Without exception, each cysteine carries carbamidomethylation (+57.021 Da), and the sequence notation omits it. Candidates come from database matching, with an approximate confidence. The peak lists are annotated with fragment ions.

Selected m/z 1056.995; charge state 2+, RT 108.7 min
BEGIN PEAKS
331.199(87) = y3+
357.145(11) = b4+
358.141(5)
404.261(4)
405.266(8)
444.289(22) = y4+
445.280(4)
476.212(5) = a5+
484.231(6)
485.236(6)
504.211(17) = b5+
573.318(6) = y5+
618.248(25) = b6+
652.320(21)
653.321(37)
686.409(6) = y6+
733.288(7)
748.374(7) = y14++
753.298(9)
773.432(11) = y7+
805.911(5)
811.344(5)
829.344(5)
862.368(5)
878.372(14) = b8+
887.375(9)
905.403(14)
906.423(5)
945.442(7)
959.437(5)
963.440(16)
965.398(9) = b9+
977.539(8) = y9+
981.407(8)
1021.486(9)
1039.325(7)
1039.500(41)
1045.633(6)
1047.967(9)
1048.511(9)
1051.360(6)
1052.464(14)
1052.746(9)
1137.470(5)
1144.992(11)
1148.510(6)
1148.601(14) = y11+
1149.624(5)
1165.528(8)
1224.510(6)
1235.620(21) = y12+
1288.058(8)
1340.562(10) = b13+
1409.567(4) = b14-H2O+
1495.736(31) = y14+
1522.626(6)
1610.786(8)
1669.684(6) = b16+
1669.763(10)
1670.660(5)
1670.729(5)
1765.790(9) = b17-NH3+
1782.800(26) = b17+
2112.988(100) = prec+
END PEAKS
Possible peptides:
1. [-17.0265]-QSTGFNPYSGNGFSLEIPSK (prob. 99%)
Theoretical neutral mass: 2111.9800 Da; Intensity explained: 54%; Order not shown by the fragments: Q1-G4, P7-Y8, G10-N11, G12-F13, P18-K20

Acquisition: Recorded for this sample: organism: Physcomitrella patens. The digest was prepared with trypsin. Analysis was carried out on TripleTOF 5600.